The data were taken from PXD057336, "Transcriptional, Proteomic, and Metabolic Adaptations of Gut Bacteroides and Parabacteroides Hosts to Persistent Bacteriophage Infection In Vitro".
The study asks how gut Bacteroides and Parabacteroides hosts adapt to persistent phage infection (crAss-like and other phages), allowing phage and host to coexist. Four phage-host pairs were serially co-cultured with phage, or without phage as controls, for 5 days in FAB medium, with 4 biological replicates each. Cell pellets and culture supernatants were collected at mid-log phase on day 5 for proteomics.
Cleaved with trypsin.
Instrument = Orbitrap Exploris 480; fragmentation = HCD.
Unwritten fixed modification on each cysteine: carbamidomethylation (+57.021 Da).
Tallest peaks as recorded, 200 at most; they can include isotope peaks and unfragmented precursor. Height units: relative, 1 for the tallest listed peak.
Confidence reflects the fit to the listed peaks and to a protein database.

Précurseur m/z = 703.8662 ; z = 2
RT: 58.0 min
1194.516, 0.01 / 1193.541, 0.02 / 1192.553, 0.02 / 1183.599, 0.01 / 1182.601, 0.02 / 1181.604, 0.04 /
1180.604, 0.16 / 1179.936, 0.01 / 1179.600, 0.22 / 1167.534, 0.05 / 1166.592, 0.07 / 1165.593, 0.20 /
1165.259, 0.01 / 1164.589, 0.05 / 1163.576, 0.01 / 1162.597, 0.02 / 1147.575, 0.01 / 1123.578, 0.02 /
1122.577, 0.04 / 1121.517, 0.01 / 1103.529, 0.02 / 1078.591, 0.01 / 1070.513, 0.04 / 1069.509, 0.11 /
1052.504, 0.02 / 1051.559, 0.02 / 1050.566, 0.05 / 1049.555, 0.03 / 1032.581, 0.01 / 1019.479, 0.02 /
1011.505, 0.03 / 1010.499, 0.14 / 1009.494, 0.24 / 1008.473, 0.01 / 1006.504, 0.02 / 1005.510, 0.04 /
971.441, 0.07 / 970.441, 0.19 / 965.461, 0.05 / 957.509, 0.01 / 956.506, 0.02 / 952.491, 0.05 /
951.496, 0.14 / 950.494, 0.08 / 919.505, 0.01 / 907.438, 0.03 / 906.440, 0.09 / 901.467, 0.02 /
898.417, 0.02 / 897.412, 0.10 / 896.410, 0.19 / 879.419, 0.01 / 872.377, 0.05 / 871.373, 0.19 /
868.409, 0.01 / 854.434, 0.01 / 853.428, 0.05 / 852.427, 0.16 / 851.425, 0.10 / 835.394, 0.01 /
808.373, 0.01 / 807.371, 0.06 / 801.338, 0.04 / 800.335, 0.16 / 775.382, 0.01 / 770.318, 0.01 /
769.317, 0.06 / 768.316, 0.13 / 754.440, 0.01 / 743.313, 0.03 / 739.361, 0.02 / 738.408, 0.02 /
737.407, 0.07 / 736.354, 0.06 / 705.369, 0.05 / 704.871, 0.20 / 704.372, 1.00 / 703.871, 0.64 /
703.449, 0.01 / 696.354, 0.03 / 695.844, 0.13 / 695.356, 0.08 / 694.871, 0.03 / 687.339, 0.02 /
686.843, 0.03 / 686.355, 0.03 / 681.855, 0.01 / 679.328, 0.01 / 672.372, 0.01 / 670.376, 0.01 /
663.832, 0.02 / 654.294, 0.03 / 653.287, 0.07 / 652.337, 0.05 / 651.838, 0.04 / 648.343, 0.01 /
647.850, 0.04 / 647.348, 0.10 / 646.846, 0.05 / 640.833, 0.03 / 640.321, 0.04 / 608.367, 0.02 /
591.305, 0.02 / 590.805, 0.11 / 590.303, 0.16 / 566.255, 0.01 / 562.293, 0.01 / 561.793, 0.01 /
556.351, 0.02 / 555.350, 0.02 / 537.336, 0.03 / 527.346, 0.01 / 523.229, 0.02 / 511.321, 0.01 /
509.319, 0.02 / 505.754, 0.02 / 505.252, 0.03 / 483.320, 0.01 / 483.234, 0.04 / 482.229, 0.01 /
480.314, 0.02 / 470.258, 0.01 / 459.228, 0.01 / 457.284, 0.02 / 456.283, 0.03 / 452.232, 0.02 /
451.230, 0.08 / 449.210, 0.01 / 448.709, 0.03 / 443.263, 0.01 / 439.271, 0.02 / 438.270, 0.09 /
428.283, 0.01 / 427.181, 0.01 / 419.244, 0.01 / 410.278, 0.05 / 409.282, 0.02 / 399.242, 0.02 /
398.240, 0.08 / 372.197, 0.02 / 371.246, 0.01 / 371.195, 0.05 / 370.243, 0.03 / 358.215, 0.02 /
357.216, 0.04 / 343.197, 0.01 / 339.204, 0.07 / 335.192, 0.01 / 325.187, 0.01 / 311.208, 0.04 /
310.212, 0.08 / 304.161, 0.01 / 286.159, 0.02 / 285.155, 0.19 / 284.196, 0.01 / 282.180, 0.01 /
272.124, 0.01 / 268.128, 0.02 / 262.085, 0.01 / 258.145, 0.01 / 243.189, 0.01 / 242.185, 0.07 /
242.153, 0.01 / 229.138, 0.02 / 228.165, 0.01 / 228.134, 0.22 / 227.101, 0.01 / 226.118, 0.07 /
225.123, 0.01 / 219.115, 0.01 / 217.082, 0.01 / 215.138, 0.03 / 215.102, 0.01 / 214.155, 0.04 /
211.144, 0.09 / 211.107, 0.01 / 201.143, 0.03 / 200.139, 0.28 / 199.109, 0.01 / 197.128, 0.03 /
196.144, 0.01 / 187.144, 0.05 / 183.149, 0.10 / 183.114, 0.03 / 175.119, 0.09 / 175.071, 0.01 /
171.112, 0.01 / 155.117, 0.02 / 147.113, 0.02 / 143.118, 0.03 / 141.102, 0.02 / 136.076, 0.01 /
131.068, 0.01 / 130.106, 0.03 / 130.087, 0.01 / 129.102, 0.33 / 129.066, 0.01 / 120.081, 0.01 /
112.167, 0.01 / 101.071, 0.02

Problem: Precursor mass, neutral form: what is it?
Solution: 1405.718 Da, which is the difference m/z − 1.00728 multiplied by 2.

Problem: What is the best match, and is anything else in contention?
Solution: NIGIIKDSDFER
Posterior probability: 99%
Lower-ranked matches: none

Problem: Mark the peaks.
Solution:
precursor²⁺ 13C	704.372
precursor²⁺	703.871
a2	200.139
y8	1009.494
b2	228.134
y10	1179.600
precursor²⁺ 13C2	704.871
y7	896.410
b3	285.155
y10²⁺	590.303
y10 13C	1180.604
y8 13C	1010.499
y6	768.316
y10²⁺ 13C	590.805
y7 13C	897.412
y1	175.119
b4	398.240
precursor-NH3²⁺	695.356
y3	451.230
y5	653.287
y6 13C	769.317
y11²⁺	646.846
precursor²⁺ 13C3	705.369
b6-H2O²⁺	311.208
IKD internal	357.216
y10 13C2	1181.604
y9	1122.577
a4	370.243
y5 13C	654.294
a2 13C	201.143
y7²⁺	448.709
y8²⁺	505.252
y8 13C2	1011.505
b9	956.506
y8²⁺ 13C	505.754
y9 13C	1123.578
b3 13C	286.159
b2 13C	229.138
y10 13C3	1182.601
y10²⁺ 13C2	591.305
y3 13C	452.232
b3-NH3	268.128
y7 13C2	898.417
b4 13C	399.242
y7²⁺ 13C	449.210
IGI internal	284.196
y9²⁺	561.793
b5	511.321
y6 13C2	770.318
b9 13C	957.509
a4 13C	371.246
immonium F	120.081
y9²⁺ 13C	562.293
b2-NH3	211.107
y2	304.161
y4	566.255
b7	754.440
Probable co-eluting peptide: GAPIVVAGGYGM(ox)GSR, charge 2, m/z 704.35; its peaks: b2 129.066, b3 226.118, b4 339.204, b5 438.270, y5 523.229, b6 537.336, y7 743.313, y8 800.335, y9 871.373, y10 970.441, y11 1069.509